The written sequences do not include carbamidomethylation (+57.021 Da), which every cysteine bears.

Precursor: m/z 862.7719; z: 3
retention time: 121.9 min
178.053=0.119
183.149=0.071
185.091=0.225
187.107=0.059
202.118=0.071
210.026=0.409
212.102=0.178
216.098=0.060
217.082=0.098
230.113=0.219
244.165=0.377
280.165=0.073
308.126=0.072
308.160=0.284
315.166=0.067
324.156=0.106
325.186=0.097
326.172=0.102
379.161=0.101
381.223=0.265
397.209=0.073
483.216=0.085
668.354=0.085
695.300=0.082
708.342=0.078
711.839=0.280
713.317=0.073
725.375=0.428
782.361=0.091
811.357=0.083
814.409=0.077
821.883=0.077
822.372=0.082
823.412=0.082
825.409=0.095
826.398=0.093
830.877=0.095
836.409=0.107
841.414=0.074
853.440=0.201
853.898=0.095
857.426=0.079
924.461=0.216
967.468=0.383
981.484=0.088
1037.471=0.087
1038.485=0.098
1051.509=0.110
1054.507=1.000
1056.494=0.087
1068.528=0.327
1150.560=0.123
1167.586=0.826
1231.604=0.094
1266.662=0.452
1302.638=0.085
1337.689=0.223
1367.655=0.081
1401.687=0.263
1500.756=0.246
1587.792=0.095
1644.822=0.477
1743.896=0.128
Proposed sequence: QTIADNSLVGSYAVLSNQGGMVHPK 0.99
Mods: none
Monoisotopic mass: 2585.2908 Da
Precursor mass error: +1.2 ppm
Bonds covered: 15 of 24
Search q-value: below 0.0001
From protein: Eukaryotic translation initiation factor 6 (eIF6, P56538)
Position in protein: 140-164
Species: Drosophila melanogaster
Measured neutral mass: 2585.294 Da
Order not fixed by the main ion series: Q1-T2, I3-L8, G20-V22, P24-K25
Peaks accounted for: y10 = 1054.507, y11 = 1167.586, y16 = 1644.822, y12 = 1266.662, y7 = 725.375, y9 = 967.468, y2 = 244.165, b11-H2O = 1068.528, y3 = 381.223, b14-H2O = 1401.687, y14 = 1500.756, y13 = 1337.689, b2 = 230.113, y8 = 853.440, b2-H2O = 212.102, y17 = 1743.896, y11-NH3 = 1150.560, y8-NH3 = 836.409, b3-NH3 = 326.172, int(GSYA) = 379.161, b3-H2O = 325.186, b8-H2O = 825.409, y15 = 1587.792, b12-H2O = 1231.604, b8-NH3 = 826.398, b10-H2O = 981.484, y10-NH3 = 1037.471, y6 = 668.354, b13-H2O = 1302.638, y7-NH3 = 708.342, y16-NH3(2+) = 814.409, b7-NH3 = 713.317, b4-NH3 = 397.209, a2 = 202.118, int(NSL) = 315.166

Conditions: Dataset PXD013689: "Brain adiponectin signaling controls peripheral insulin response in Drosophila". The sample analysed here came from Drosophila melanogaster. Sample details: material: whole larvae lysate; extract: anti-Myc immunoprecipitation. Enzyme used for proteolysis: trypsin. The measurements were made on Q Exactive.